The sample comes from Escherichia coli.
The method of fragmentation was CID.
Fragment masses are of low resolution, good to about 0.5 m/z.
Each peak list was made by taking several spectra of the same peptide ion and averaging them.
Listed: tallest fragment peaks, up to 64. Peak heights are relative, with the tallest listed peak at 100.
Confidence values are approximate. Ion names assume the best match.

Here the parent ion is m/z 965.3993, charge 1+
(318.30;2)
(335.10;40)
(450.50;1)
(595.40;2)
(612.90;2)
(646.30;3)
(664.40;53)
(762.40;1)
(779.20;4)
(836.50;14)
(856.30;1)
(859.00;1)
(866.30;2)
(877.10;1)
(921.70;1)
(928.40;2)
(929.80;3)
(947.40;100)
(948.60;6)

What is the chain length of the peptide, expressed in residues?
The peptide is 8 residues long.

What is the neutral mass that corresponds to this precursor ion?
Using (m/z − 1.00728) × 1, the mass is 964.392 Da.

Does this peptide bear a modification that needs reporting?
Yes, it is modified: carbamidomethylation on C7.

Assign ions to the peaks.
* 335.10 = y2
* 664.40 = y5
* 836.50 = y7
* 947.40 = prec-H2O

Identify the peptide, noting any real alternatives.
EGDTLDC(+57.02)R
Assignment confidence: 99%
Runners-up: none

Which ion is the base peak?
The m/z 947.40 peak is prec-H2O, meaning the whole peptide after loss of water.

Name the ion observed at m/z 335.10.
The signal at m/z 335.10 is annotated y2: the last 2 residues (CR), charge 1+.